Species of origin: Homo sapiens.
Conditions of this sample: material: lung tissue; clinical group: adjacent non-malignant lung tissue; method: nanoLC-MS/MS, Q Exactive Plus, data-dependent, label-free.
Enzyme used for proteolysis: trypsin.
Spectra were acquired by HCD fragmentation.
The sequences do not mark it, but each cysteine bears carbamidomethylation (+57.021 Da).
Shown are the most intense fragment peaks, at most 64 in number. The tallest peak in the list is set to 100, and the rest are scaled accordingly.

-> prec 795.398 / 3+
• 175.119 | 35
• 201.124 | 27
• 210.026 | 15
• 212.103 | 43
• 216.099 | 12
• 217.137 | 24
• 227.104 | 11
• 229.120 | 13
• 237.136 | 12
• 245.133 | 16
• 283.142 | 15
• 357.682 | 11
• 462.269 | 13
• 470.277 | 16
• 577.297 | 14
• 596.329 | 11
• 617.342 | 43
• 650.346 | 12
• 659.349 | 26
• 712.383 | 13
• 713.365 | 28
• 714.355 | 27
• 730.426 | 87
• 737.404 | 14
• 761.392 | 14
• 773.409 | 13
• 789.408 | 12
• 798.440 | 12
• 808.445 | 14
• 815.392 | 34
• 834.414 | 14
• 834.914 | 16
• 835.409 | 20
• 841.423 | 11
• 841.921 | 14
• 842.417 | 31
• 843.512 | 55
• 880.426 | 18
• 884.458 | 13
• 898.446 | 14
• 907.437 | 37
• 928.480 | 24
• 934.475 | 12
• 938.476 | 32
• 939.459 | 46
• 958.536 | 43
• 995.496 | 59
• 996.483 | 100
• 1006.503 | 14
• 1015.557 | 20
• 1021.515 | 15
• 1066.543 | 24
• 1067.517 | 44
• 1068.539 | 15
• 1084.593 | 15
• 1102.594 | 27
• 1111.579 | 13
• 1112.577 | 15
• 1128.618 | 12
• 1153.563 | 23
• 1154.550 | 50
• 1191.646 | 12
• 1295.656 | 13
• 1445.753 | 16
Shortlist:
1. RDVVFLIDGSQSAGPEFQ[+0.9840]YVR 0.95
Observed mass: 2383.172 Da
Explained peaks: [(175.119, "y1"), (201.124, "internal ID-CO"), (216.099, "internal SQ"), (227.104, "internal PE"), (229.120, "internal ID"), (470.277, "b4"), (617.342, "b5"), (650.346, "b12-H2O++"), (659.349, "b12++"), (713.365, "y5"), (730.426, "b6"), (789.408, "precursor-H2O+++"), (842.417, "y6"), (843.512, "b7"), (939.459, "y7"), (958.536, "b8"), (996.483, "y8"), (1015.557, "b9"), (1067.517, "y9"), (1084.593, "b10-H2O"), (1102.594, "b10"), (1154.550, "y10"), (1445.753, "b14")]